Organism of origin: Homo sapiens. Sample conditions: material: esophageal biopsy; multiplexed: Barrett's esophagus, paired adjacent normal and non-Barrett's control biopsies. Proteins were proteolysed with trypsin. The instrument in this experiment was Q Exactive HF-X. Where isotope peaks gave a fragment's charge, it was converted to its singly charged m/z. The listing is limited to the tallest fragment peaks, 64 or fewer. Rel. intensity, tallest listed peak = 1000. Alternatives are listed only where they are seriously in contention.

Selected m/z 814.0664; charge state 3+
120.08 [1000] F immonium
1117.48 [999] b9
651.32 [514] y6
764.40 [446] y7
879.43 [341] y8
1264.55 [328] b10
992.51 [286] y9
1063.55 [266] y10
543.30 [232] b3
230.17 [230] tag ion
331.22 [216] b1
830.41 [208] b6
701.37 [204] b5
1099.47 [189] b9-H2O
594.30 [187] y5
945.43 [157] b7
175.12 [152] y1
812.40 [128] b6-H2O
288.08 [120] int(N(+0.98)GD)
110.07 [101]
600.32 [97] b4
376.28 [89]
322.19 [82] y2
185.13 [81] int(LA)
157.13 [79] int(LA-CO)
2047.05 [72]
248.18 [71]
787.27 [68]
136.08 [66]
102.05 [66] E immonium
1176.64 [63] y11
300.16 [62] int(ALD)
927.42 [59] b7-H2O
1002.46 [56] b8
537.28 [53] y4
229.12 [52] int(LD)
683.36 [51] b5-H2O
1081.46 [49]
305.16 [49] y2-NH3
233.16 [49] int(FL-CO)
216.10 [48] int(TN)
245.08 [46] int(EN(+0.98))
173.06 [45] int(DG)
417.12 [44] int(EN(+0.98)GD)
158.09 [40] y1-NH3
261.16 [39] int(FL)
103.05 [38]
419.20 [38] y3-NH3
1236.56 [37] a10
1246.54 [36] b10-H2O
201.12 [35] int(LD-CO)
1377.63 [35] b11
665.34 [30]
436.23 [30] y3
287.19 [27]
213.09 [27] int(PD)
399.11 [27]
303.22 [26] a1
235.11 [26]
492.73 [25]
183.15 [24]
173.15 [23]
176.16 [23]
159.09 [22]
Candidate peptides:
  (+229.16)-TPDGTEN(+0.98)GDFLALDLGGTNFR, 0.99
Molecular formula: C103[13C]4H163N26[15N]O38; Monoisotopic mass: 2439.1757 Da; Mass error: +0.7 ppm; Matched intensity: 91%; Backbone bonds with an ion: 19 of 20; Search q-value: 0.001; Observed mass: 2439.177 Da